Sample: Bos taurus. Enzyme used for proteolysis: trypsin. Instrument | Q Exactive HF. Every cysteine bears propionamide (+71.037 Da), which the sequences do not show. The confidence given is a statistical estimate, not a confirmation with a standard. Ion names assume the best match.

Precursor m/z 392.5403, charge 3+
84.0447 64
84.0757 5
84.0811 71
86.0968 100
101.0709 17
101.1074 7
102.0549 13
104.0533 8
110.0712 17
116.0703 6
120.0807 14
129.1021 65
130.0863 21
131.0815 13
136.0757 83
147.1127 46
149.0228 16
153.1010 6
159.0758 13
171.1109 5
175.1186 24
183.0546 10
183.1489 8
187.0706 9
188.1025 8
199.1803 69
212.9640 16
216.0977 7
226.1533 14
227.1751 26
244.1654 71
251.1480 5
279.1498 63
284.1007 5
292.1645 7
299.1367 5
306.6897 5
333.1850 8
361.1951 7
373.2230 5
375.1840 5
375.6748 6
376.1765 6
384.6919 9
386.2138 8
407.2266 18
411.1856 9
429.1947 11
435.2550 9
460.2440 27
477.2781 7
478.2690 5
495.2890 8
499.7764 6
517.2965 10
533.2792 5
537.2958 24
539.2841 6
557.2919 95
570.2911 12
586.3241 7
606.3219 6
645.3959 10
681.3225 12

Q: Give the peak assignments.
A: {"y1 +K": 147.11, "y2 +P": 244.17, "y3 +Y": 407.23, "y4 +Y": 570.29, "b2 +KY": 292.16, "b4 +VS": 478.27, "b5 +Q": 606.32, "y1-H2O": 129.10, "y1-NH3": 130.09, "y2-H2O": 226.15, "y5-NH3": 681.32, "b3-H2O": 373.22, "a1": 101.11, "imm Q-NH3": 84.04, "imm K-NH3": 84.08, "imm Q": 101.07, "imm Y": 136.08}

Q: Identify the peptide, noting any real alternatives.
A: KYVSQYYPK
Estimated confidence: 0.99